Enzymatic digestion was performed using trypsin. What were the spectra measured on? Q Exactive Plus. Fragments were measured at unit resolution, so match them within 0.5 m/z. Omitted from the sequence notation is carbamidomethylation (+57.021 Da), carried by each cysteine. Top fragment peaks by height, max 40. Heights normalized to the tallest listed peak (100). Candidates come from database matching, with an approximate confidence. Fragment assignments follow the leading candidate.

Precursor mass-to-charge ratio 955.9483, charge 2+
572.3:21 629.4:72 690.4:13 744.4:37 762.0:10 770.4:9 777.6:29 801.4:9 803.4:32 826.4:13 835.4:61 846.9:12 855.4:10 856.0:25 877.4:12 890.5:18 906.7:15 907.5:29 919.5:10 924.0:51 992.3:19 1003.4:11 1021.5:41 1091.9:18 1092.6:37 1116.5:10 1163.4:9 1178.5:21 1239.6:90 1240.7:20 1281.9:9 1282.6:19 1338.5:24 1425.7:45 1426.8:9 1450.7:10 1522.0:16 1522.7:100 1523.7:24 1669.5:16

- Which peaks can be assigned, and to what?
  y13++ = 762.0; b7-NH3 = 803.4; y14++ = 835.4; y7 = 877.4; y15-H2O++ = 890.5; b8 = 919.5; y8 = 992.3; b10 = 1163.4; y10 = 1178.5; y11 = 1338.5; y12 = 1425.7; y12 isotope = 1426.8; y13 = 1522.7; y13 isotope = 1523.7; y14 = 1669.5

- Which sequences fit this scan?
  IQM(+15.99)PSCSVDELM(+15.99)EVIK [secure]